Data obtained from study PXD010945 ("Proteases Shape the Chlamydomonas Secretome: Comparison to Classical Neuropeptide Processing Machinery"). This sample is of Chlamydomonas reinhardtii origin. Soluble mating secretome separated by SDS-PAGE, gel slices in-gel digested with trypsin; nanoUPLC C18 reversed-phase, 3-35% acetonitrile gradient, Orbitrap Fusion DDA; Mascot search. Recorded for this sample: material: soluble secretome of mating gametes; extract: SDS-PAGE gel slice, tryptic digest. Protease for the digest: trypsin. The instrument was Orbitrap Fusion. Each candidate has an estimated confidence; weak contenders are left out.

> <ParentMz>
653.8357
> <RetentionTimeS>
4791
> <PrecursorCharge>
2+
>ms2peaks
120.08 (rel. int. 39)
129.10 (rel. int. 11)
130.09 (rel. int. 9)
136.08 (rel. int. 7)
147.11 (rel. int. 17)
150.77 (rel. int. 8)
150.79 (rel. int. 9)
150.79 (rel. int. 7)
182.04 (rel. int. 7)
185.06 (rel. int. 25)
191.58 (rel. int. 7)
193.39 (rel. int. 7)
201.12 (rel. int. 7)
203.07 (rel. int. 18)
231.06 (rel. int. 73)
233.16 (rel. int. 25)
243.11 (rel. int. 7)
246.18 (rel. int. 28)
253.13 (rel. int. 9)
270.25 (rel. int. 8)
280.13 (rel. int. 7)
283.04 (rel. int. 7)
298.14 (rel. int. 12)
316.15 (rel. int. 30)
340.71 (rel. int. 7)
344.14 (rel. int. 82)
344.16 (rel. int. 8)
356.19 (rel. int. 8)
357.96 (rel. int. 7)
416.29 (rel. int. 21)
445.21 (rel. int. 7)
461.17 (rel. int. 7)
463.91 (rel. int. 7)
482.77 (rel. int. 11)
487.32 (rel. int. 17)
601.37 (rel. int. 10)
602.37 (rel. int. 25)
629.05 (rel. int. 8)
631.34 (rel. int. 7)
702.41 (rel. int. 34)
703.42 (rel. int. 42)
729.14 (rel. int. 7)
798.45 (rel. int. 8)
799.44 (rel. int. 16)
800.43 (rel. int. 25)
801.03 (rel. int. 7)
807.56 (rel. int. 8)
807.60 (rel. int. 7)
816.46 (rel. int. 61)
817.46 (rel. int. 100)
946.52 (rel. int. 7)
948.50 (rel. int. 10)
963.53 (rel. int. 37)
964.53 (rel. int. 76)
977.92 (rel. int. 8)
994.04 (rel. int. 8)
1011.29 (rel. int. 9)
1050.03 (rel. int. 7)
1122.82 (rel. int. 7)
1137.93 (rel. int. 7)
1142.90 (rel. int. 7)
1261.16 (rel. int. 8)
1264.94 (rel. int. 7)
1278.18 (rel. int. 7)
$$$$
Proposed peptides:
1) DDLFNTNAGIVK - secure, 99%
Backbone bonds with an ion: 9 of 11 | Source protein: malate dehydrogenase (MDH2, P93106) | Location: 123-134 | Species: Chlamydomonas reinhardtii | Neutral mass: 1305.657 Da
Annotated peaks: 147.11 y1+; 246.18 y2+; 416.29 y4+; 487.32 y5+; 601.37 y6+; 702.41 y7+; 816.46 y8+; 963.53 y9+; 231.06 b2+; 344.14 b3+; 129.10 y1-H2O+; 130.09 y1-NH3+; 798.45 y8-H2O+; 799.44 y8-NH3+; 203.07 a2+; 316.15 a3+; 243.11 int. NAG; 344.16 int. TNAG; 356.19 int. NAGI; 120.08 imm F